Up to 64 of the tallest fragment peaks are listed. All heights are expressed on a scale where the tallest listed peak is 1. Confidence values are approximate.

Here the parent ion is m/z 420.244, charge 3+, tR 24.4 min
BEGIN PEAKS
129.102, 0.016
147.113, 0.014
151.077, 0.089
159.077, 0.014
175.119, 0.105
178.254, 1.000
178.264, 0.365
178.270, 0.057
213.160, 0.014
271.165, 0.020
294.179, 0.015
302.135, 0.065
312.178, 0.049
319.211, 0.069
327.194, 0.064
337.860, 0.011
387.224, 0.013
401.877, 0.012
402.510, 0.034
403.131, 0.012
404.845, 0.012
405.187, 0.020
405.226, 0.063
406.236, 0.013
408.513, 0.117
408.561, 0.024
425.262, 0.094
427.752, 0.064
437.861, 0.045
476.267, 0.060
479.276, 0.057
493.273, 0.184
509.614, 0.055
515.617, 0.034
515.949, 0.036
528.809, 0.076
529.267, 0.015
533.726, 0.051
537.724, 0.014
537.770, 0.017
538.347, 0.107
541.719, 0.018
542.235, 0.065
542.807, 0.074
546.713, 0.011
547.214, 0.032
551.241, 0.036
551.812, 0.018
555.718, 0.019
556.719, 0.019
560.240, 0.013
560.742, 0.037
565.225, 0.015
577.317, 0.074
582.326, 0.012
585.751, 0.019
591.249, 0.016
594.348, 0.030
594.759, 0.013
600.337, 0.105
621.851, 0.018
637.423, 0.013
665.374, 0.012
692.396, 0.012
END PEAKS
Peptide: ASRRGNVIMVR
Posterior probability: 90%
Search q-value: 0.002
Organism: Homo sapiens
Residues the ladder does not order: R3-I8
Explained peaks: {"y1": 175.12, "y3": 405.23, "y10^2": 594.35, "b2": 159.08, "b8^2": 427.75, "b9^2": 493.27, "b10^2": 542.81}

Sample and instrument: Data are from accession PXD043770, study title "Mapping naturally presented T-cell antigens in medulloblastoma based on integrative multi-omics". Sample species: Homo sapiens. Sample details: material: brain tumor tissue; clinical group: medulloblastoma; extract: HLA class I immunoprecipitation (W6/32). The peptides went into the measurement without being digested by a protease. The peptide ions were fragmented by CID; the mass spectrometer was Orbitrap Fusion Lumos.